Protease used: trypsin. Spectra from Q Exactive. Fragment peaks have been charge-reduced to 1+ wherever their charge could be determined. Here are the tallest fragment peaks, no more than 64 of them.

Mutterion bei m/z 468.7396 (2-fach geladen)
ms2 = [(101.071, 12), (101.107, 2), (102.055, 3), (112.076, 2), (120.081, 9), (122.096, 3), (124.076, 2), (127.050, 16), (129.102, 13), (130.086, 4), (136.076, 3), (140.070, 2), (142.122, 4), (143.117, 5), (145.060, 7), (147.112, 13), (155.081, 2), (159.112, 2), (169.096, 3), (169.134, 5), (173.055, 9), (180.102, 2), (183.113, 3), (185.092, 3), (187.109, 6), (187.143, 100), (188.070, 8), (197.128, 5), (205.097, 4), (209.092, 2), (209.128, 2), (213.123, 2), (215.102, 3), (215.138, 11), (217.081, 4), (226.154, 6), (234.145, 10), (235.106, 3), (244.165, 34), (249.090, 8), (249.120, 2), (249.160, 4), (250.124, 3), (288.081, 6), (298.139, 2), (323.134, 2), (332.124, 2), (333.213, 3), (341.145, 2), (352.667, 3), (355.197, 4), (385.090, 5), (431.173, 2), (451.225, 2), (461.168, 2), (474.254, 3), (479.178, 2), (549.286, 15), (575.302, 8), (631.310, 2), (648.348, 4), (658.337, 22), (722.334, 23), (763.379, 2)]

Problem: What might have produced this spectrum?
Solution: TIM[Oxidation]TTEPK
ID confidence: near certain

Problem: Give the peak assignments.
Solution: y1 at 147.112 | y2 at 244.165 | y4 at 474.254 | y5 at 575.302 | y6 at 722.334 | b2 at 215.138 | y1-H2O at 129.102 | y1-NH3 at 130.086 | y2-H2O at 226.154 | y3-H2O at 355.197 | y6-CH4SO at 658.337 | y6-H2O^2 at 352.667 | b2-H2O at 197.128 | a2 at 187.143 | M[Oxidation]T internal at 249.090 | M[Oxidation]TTE internal at 479.178 | imm. K at 101.107 | imm. E at 102.055